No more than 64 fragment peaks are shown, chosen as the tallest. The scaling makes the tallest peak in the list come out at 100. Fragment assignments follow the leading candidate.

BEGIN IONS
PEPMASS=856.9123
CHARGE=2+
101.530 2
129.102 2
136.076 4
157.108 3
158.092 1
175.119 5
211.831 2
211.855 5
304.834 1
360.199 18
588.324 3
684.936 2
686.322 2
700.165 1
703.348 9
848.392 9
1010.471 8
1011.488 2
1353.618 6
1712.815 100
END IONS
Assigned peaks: {"175.119": "y1 +R", "360.199": "y3 +AN", "1010.471": "y8", "588.324": "b5", "703.348": "b6 +D", "1353.618": "b11", "157.108": "y1-H2O", "158.092": "y1-NH3", "686.322": "b6-NH3", "848.392": "precursor-NH3^2", "1712.815": "precursor", "136.076": "immonium Y"}
Candidates, best first: {"RGNFIDMQYLDANR": "probable, 90%"}
Mods: none | Formula: C73H113N23O23S | Calculated monoisotopic mass: 1711.8100 Da | Precursor error: +0.0 ppm | Backbone bonds with an ion: 4 of 13 | Observed mass: 1711.810 Da

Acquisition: The sample comes from Bacillus subtilis subsp. subtilis str. 168. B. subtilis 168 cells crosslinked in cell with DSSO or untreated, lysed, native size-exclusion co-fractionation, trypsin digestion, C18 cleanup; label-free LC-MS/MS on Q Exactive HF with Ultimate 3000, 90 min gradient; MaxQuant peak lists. Experimental condition: strain: 168. The proteins had been digested by trypsin.